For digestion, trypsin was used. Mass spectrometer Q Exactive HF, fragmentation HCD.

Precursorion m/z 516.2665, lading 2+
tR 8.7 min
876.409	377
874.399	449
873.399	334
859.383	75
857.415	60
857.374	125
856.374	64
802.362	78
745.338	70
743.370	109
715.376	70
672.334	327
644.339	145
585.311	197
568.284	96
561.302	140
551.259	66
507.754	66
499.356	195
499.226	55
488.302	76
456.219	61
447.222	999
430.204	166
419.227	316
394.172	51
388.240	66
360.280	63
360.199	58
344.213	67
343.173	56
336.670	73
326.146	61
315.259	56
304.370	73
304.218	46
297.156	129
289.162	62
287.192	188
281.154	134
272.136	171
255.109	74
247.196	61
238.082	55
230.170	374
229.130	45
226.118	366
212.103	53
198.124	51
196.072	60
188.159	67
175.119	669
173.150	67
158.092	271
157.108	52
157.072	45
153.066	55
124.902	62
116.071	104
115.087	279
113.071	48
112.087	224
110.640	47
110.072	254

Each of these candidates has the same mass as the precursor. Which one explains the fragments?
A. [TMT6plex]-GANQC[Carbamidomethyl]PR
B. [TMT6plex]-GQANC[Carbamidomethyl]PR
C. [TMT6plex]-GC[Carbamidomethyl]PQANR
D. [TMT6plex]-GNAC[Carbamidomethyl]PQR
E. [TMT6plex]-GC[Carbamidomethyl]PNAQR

The answer is C. Count of matched b and y ions: 4 for A, 4 for B, 10 for C, 4 for D and 6 for E.

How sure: secure, 99%
Annotated peaks: {"175.119": "y1", "289.162": "y2", "360.199": "y3", "585.311": "y5", "745.338": "y6", "287.192": "b1", "447.222": "b2", "672.334": "b4", "743.370": "b5", "857.415": "b6", "157.108": "y1-H2O", "158.092": "y1-NH3", "272.136": "y2-NH3", "343.173": "y3-NH3", "568.284": "y5-NH3", "419.227": "a2", "644.339": "a4", "715.376": "a5", "507.754": "prec-NH3^2", "297.156": "int PQA", "112.087": "R-NH3 immonium", "230.170": "tag ion"}